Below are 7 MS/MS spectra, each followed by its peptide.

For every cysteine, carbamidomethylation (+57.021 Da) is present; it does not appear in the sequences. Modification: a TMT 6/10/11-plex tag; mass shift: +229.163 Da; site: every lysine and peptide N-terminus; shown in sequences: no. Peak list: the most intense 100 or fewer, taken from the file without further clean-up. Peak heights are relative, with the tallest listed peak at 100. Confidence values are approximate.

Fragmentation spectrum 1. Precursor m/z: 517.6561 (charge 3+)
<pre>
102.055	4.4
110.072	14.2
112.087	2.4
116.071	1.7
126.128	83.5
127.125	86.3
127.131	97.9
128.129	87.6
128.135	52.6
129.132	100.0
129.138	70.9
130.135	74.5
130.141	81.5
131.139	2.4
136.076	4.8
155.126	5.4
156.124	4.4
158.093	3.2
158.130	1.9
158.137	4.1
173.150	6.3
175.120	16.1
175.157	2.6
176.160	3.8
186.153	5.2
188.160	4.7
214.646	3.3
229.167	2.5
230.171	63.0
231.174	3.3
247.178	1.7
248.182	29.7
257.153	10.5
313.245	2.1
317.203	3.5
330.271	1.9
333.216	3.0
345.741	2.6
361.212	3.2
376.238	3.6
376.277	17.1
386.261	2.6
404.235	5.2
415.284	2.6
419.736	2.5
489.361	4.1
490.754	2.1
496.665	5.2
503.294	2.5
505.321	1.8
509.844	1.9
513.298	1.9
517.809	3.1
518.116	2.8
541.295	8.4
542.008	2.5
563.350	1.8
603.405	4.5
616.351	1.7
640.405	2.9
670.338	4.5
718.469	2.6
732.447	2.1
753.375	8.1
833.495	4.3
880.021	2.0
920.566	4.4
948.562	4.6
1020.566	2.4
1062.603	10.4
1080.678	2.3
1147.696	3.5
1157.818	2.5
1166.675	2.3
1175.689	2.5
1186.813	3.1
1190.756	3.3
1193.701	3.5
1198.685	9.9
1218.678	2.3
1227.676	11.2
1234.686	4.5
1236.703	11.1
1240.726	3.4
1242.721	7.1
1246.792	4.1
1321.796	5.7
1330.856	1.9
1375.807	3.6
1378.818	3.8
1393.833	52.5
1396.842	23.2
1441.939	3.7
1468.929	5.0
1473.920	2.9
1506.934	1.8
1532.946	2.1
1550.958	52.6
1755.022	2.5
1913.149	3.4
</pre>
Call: MKTENLK
Est. probability: 90%
Runners-up: none
Ions assigned: 102.055 [E immonium] | 126.128 [tag reporter] | 127.125 [tag reporter] | 127.131 [tag reporter] | 128.129 [tag reporter] | 128.135 [tag reporter] | 129.132 [tag reporter] | 129.138 [tag reporter] | 130.135 [tag reporter] | 130.141 [tag reporter] | 131.139 [tag reporter] | 230.171 [intact tag] | 231.174 [intact tag isotope] | 333.216 [a1] | 361.212 [b1] | 376.277 [y1] | 489.361 [y2] | 603.405 [y3] | 718.469 [b2] | 732.447 [y4] | 833.495 [y5] | 920.566 [a4] | 948.562 [b4] | 1062.603 [b5] | 1147.696 [a6] | 1175.689 [b6] | 1190.756 [y6] | 1550.958 [p]

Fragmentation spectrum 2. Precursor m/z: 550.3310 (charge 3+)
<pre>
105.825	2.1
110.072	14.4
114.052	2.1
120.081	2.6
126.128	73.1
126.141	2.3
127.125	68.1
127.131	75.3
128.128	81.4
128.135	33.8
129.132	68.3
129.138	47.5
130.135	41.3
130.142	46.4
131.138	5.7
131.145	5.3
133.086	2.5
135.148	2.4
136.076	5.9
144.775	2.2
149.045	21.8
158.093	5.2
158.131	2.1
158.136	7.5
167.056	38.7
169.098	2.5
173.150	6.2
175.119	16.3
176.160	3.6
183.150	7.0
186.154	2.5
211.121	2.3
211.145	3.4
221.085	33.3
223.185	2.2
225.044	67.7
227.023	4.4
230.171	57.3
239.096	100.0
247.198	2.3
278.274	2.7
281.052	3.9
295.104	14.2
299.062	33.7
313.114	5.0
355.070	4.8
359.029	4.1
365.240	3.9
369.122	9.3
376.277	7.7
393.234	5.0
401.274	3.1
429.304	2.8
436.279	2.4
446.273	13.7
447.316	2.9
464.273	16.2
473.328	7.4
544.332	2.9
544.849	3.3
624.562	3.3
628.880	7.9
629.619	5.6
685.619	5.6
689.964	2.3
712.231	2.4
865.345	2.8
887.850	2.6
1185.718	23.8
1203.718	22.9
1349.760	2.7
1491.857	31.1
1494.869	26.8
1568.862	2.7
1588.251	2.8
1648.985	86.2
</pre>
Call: YAPVAKDLASR
Est. probability: 99%
Runners-up: none
Ions assigned: 126.128 [tag reporter] | 127.125 [tag reporter] | 127.131 [tag reporter] | 128.128 [tag reporter] | 128.135 [tag reporter] | 129.132 [tag reporter] | 129.138 [tag reporter] | 130.135 [tag reporter] | 130.142 [tag reporter] | 131.138 [tag reporter] | 131.145 [tag reporter] | 136.076 [Y immonium] | 158.093 [y1-NH3] | 175.119 [y1] | 230.171 [intact tag] | 365.240 [a1] | 393.234 [b1] | 436.279 [a2] | 446.273 [y4] | 464.273 [b2] | 544.332 [p-H2O+++] | 544.849 [b6++] | 628.880 [y10++] | 1185.718 [y9] | 1203.718 [b7] | 1648.985 [p]

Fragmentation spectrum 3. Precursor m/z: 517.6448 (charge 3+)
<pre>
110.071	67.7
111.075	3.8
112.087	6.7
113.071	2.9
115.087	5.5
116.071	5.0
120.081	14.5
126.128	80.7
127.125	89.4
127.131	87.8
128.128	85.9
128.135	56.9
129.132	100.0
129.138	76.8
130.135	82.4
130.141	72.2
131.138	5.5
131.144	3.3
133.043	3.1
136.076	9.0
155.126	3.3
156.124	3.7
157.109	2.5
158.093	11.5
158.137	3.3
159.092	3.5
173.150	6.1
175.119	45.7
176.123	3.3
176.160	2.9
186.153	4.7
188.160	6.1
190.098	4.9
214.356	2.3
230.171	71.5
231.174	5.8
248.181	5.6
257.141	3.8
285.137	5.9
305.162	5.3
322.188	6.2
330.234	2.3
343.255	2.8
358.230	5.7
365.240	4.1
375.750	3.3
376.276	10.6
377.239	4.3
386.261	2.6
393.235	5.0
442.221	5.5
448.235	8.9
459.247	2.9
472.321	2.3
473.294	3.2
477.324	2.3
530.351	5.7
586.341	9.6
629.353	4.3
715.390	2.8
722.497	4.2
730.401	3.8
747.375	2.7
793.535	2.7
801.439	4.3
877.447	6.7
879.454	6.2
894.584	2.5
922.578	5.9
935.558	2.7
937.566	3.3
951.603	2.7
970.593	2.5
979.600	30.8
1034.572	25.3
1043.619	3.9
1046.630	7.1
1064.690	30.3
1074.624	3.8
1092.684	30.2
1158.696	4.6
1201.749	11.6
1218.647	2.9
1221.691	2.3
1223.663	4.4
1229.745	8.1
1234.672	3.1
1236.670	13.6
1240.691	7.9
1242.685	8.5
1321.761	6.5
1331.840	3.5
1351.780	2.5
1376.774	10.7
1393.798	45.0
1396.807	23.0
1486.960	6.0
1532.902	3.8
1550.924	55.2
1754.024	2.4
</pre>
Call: YKATGLHFR
Est. probability: 99%
Runners-up: none
Ions assigned: 110.071 [H immonium] | 111.075 [H immonium isotope] | 112.087 [R-NH3 immonium] | 120.081 [F immonium] | 126.128 [tag reporter] | 127.125 [tag reporter] | 127.131 [tag reporter] | 128.128 [tag reporter] | 128.135 [tag reporter] | 129.132 [tag reporter] | 129.138 [tag reporter] | 130.135 [tag reporter] | 130.141 [tag reporter] | 131.138 [tag reporter] | 131.144 [tag reporter] | 136.076 [Y immonium] | 157.109 [y1-H2O] | 158.093 [y1-NH3] | 175.119 [y1] | 176.123 [y1 isotope] | 230.171 [intact tag] | 231.174 [intact tag isotope] | 305.162 [y2-NH3] | 322.188 [y2] | 365.240 [a1] | 375.750 [b2++] | 393.235 [b1] | 442.221 [y3-NH3] | 459.247 [y3] | 530.351 [int KAT] | 629.353 [y5] | 722.497 [a2] | 730.401 [y6] | 793.535 [a3] | 801.439 [y7] | 894.584 [a4] | 922.578 [b4] | 951.603 [a5] | 979.600 [b5] | 1064.690 [a6] | 1092.684 [b6] | 1158.696 [y8] | 1201.749 [a7] | 1229.745 [b7] | 1550.924 [p]

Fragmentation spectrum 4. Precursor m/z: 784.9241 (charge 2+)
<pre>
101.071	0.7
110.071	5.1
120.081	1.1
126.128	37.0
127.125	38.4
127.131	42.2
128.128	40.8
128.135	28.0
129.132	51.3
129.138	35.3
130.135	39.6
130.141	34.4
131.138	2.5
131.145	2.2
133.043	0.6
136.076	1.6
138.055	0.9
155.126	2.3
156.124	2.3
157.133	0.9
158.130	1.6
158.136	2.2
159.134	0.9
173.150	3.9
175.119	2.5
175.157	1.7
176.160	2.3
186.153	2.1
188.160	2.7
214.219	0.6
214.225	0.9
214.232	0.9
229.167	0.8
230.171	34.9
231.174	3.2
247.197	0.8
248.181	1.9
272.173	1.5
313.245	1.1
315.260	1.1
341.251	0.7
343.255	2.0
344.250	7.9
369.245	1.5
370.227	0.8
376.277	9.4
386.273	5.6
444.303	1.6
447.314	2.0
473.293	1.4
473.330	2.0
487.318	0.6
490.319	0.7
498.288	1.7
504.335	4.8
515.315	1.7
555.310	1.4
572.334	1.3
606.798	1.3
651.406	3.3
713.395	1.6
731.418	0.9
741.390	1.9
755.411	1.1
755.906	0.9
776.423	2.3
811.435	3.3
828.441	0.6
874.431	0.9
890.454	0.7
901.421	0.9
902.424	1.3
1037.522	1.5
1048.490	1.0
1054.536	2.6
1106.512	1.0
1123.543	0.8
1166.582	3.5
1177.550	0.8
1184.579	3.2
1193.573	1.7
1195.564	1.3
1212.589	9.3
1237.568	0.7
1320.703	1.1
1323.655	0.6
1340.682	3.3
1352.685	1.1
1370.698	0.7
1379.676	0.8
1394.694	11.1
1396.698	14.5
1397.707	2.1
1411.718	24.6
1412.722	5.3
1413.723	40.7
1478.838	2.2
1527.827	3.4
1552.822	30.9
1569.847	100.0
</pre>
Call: REGWCFGAK
Est. probability: 90%
Runners-up: none
Ions assigned: 120.081 [F immonium] | 126.128 [tag reporter] | 127.125 [tag reporter] | 127.131 [tag reporter] | 128.128 [tag reporter] | 128.135 [tag reporter] | 129.132 [tag reporter] | 129.138 [tag reporter] | 130.135 [tag reporter] | 130.141 [tag reporter] | 131.138 [tag reporter] | 131.145 [tag reporter] | 133.043 [C(cam) immonium] | 230.171 [intact tag] | 231.174 [intact tag isotope] | 376.277 [y1] | 386.273 [b1] | 447.314 [y2] | 487.318 [a2] | 498.288 [b2-NH3] | 504.335 [y3] | 515.315 [b2] | 555.310 [b3-NH3] | 572.334 [b3] | 651.406 [y4] | 741.390 [b4-NH3] | 811.435 [y5] | 901.421 [b5-NH3] | 1048.490 [b6-NH3] | 1054.536 [y7] | 1193.573 [b8]

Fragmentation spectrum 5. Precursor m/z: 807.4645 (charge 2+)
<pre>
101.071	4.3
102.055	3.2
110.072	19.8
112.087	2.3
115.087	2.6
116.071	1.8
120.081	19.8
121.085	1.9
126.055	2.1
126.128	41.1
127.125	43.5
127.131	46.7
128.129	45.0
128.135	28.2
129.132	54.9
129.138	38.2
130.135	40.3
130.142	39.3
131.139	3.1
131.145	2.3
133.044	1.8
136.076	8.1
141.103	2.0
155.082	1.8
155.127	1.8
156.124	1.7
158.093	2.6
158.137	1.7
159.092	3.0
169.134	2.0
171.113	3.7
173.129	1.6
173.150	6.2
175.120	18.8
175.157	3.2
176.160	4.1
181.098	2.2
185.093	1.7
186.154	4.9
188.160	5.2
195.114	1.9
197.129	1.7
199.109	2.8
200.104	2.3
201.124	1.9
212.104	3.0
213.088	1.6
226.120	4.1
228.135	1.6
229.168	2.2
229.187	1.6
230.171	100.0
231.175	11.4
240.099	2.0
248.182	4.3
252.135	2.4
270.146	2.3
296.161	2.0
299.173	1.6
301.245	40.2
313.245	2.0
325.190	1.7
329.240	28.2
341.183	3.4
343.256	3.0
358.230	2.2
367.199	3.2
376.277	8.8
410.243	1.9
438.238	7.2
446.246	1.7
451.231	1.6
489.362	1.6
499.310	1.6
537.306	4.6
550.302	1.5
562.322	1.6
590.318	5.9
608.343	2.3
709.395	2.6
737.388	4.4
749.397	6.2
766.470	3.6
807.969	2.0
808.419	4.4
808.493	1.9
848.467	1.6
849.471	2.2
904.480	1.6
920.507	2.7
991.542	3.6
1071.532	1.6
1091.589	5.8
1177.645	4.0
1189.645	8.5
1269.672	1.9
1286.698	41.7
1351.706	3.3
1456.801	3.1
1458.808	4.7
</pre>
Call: VPPTAAVAQVFER
Est. probability: 99%
Runners-up: none
Ions assigned: 101.071 [Q immonium] | 102.055 [E immonium] | 112.087 [R-NH3 immonium] | 120.081 [F immonium] | 121.085 [F immonium isotope] | 126.128 [tag reporter] | 127.125 [tag reporter] | 127.131 [tag reporter] | 128.129 [tag reporter] | 128.135 [tag reporter] | 129.132 [tag reporter] | 129.138 [tag reporter] | 130.135 [tag reporter] | 130.142 [tag reporter] | 131.139 [tag reporter] | 131.145 [tag reporter] | 158.093 [y1-NH3] | 175.120 [y1] | 230.171 [intact tag] | 231.175 [intact tag isotope] | 252.135 [int PTA-H2O] | 270.146 [int PTA] | 296.161 [int PPT] | 299.173 [int VAQ] | 301.245 [a1] | 329.240 [b1] | 341.183 [int PTAA] | 367.199 [int PPTA] | 438.238 [int PPTAA] | 451.231 [y3] | 537.306 [int PPTAAV] | 550.302 [y4] | 749.397 [y6] | 766.470 [b6] | 848.467 [y7] | 1091.589 [y10]

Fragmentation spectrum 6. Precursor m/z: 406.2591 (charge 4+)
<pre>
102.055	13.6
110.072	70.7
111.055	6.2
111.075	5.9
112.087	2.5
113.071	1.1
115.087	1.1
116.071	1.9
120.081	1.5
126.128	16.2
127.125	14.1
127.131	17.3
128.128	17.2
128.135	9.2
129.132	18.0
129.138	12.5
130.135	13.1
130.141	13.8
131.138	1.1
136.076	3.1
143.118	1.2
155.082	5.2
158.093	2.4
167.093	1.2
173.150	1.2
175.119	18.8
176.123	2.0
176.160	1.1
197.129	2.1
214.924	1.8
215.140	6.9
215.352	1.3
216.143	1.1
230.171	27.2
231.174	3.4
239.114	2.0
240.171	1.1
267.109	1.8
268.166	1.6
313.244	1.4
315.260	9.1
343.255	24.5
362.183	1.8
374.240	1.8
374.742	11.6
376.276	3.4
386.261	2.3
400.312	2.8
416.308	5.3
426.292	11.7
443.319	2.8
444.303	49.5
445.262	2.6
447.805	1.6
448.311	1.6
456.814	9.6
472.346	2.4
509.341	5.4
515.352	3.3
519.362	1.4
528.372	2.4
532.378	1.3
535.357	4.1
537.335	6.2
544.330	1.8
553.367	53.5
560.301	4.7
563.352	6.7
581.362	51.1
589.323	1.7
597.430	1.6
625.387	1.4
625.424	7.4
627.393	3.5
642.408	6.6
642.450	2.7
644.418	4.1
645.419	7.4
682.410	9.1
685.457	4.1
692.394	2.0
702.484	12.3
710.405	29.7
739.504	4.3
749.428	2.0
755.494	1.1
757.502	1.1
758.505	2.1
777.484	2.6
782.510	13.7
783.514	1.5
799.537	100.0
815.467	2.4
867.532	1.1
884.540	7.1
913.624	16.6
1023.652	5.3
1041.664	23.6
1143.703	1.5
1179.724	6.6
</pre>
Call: LTHELPGIKR
Est. probability: 99%
Runners-up: none
Ions assigned: 102.055 [E immonium] | 110.072 [H immonium] | 111.075 [H immonium isotope] | 112.087 [R-NH3 immonium] | 126.128 [tag reporter] | 127.125 [tag reporter] | 127.131 [tag reporter] | 128.128 [tag reporter] | 128.135 [tag reporter] | 129.132 [tag reporter] | 129.138 [tag reporter] | 130.135 [tag reporter] | 130.141 [tag reporter] | 131.138 [tag reporter] | 155.082 [int PG] | 158.093 [y1-NH3] | 175.119 [y1] | 176.123 [y1 isotope] | 230.171 [intact tag] | 231.174 [intact tag isotope] | 239.114 [int TH] | 267.109 [int HE] | 268.166 [int LPG] | 315.260 [a1] | 343.255 [b1] | 416.308 [a2] | 426.292 [b2-H2O] | 444.303 [b2] | 456.814 [y6++] | 515.352 [y2-NH3] | 528.372 [int GIK] | 532.378 [y2] | 553.367 [a3] | 563.352 [b3-H2O] | 581.362 [b3] | 625.424 [int PGIK] | 682.410 [a4] | 685.457 [y4-NH3] | 692.394 [b4-H2O] | 702.484 [y4] | 710.405 [b4] | 782.510 [y5-NH3] | 783.514 [y5-NH3 isotope] | 799.537 [y5] | 1023.652 [y7-H2O] | 1041.664 [y7]

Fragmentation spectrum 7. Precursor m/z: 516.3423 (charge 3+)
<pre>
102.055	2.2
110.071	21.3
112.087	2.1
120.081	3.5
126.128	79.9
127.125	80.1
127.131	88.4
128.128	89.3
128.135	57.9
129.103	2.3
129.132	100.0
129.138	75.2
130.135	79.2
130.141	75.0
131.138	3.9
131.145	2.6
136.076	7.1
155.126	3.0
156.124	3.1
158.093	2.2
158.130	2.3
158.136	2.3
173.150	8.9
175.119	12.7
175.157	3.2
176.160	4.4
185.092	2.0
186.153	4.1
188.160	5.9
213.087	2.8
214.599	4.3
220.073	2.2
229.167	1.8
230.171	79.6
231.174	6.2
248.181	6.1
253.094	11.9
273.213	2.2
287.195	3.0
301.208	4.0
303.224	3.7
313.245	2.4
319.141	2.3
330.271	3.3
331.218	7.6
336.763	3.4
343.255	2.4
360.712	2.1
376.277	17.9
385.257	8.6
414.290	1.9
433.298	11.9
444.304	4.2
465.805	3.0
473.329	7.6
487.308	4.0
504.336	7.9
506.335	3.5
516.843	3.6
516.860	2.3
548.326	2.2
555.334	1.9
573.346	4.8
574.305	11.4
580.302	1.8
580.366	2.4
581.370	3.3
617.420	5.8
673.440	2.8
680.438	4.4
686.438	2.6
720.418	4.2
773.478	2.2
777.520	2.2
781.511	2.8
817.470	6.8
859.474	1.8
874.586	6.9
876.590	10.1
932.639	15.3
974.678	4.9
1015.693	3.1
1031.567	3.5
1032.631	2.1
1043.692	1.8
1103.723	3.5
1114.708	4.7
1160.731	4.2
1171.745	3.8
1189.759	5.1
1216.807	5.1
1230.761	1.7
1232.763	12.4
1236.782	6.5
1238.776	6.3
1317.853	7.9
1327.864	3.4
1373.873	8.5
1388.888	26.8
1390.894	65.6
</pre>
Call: TIEKLQK
Est. probability: 90%
Runners-up: none
Ions assigned: 102.055 [E immonium] | 126.128 [tag reporter] | 127.125 [tag reporter] | 127.131 [tag reporter] | 128.128 [tag reporter] | 128.135 [tag reporter] | 129.132 [tag reporter] | 129.138 [tag reporter] | 130.135 [tag reporter] | 130.141 [tag reporter] | 131.138 [tag reporter] | 131.145 [tag reporter] | 230.171 [intact tag] | 231.174 [intact tag isotope] | 303.224 [a1] | 331.218 [b1] | 376.277 [y1] | 444.304 [b2] | 465.805 [b4++] | 487.308 [y2-NH3] | 504.336 [y2] | 555.334 [b3-H2O] | 573.346 [b3] | 617.420 [y3] | 974.678 [y4] | 1015.693 [a5] | 1043.692 [b5] | 1103.723 [y5] | 1171.745 [b6] | 1216.807 [y6]

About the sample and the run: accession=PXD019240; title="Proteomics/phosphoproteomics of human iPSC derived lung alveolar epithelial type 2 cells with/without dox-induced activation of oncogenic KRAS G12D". Sample origin: Homo sapiens. Proteins were cut into peptides with trypsin. MS used: Q Exactive HF-X. Fragments with a clear isotope pattern were recalculated as singly charged ions.